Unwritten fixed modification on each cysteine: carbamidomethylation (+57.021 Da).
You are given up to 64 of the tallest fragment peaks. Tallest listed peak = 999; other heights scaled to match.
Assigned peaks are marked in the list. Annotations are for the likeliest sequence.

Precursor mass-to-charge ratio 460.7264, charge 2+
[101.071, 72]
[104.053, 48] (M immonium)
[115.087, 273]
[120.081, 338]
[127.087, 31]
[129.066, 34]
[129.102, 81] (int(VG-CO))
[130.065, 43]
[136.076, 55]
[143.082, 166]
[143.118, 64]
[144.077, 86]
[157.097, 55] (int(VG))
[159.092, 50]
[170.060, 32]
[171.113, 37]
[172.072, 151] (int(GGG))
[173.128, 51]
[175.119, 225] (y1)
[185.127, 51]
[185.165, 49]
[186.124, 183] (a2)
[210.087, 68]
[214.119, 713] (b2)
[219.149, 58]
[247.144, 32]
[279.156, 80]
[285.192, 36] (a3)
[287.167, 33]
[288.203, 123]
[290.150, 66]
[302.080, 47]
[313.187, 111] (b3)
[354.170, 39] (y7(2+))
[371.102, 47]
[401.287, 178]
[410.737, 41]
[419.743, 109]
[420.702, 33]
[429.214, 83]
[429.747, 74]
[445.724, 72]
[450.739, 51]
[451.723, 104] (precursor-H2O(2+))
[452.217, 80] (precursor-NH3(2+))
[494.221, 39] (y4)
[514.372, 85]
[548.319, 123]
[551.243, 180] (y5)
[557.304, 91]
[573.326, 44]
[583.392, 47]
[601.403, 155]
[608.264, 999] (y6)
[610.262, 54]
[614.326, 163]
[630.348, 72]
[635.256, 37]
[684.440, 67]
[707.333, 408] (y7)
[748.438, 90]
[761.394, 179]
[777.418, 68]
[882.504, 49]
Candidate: (+43.01)-GIVGGGMMR
P(correct): 98%
Elemental formula: C36H65N13O11S2 | Mass error: +1.6 ppm | Matched intensity: 47% | From protein: Ras GTPase-activating protein-binding protein 2 (G3BP2, Q9UN86) | Position in protein: 439-447 | Taxon: Homo sapiens | Neutral mass: 919.438 Da

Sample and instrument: Sample: Homo sapiens. SILAC-labelled rho0 and 143B.TK- cells mixed; proteome analysed unfractionated or pH-fractionated; peptides fractionated and TiO2-enriched for phosphopeptides; ubiquitin remnant enrichment; shotgun LC-MS/MS on Q Exactive. Experimental condition: material: cells; strain: 143B.TK- and its rho0 derivative (mixed); method: SILAC labelling, Q Exactive; silac mix: rho0 cells versus parental 143B.TK- cells. Proteins were digested with trypsin. Peptide fragmentation: HCD.